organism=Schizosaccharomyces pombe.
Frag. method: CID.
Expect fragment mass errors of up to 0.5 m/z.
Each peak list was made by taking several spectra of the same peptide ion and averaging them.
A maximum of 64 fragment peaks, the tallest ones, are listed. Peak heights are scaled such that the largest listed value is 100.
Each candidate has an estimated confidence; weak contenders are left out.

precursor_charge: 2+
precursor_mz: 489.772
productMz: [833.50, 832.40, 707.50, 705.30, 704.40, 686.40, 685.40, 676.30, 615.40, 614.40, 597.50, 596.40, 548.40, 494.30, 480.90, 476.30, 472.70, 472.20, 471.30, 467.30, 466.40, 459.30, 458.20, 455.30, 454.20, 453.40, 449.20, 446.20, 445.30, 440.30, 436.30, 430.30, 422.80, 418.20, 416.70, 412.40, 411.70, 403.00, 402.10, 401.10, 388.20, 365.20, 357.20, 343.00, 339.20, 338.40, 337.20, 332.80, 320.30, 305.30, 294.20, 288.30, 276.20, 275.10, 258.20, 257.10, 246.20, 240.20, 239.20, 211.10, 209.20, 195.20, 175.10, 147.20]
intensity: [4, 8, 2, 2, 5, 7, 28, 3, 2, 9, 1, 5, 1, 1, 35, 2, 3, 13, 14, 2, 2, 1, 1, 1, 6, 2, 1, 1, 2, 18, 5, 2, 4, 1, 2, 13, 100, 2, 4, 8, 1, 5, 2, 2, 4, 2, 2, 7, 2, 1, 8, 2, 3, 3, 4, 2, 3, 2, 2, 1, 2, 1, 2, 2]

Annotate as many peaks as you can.
y2 (275.10), y5 (614.40), y6 (685.40), y7²⁺ (411.70), y8²⁺ (440.30), b3 (294.20), b4 (365.20), b7 (704.40), b8 (832.40), y2-NH3 (258.20), y4-H2O (467.30), y5-H2O (596.40), b3-H2O (276.20), precursor-H2O²⁺ (480.90), y5-H2O 13C (597.50), y5 13C (615.40), b7 13C (705.30), b8 13C (833.50)

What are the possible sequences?
  VGHAEPIQK 99%

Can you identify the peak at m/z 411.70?
mz=411.70; ion=y7²⁺; description=the last 7 residues (HAEPIQK), charge 2+

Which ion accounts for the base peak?
Assignment for m/z 411.70: y7²⁺, i.e. the last 7 residues (HAEPIQK), charge 2+.